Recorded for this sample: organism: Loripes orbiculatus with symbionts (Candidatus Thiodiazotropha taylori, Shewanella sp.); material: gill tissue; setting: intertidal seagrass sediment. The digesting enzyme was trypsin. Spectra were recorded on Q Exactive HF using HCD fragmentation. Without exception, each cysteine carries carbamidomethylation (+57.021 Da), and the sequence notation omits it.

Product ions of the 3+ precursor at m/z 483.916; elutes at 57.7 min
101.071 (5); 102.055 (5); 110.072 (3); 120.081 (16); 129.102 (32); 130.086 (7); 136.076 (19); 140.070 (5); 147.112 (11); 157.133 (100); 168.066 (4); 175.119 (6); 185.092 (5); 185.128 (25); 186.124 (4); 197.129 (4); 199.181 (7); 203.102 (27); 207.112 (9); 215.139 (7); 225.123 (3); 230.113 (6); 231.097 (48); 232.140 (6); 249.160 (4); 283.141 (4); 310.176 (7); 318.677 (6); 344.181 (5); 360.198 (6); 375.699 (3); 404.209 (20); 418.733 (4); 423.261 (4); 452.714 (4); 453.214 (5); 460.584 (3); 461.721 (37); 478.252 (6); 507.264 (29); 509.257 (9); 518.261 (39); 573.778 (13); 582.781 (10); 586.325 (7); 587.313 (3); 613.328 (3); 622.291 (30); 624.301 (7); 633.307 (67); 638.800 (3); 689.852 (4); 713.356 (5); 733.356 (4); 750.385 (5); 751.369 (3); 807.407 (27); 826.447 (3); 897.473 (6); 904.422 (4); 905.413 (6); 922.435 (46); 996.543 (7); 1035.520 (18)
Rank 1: AITELN(+0.98)GKDFQGR
How sure: 99%
Competing matches: none close
PTMs: deamidation on N6
Theoretical neutral mass: 1448.7260 Da
Backbone bonds with an ion: 12 of 12
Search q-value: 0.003
Order taken from the database: none
Annotation: {"175.119": "y(1)", "232.140": "y(2)", "360.198": "y(3)", "507.264": "y(4)", "622.291": "y(5)", "750.385": "y(6)", "375.699": "y(6)^2+", "807.407": "y(7)", "404.209": "y(7)^2+", "922.435": "y(8)", "461.721": "y(8)^2+", "1035.520": "y(9)", "518.261": "y(9)^2+", "582.781": "y(10)^2+", "633.307": "y(11)^2+", "689.852": "y(12)^2+", "185.128": "b(2)", "733.356": "y(6)-NH3", "904.422": "y(8)-H2O", "905.413": "y(8)-NH3", "452.714": "y(8)-H2O^2+", "453.214": "y(8)-NH3^2+", "509.257": "y(9)-H2O^2+", "573.778": "y(10)-H2O^2+", "624.301": "y(11)-H2O^2+", "157.133": "a(2)", "186.124": "int. GK", "197.129": "int. IT-H2O", "203.102": "int. TE-CO", "215.139": "int. IT", "231.097": "int. TE", "344.181": "int. ITE", "101.071": "imm(Q)", "102.055": "imm(E)", "120.081": "imm(F)"}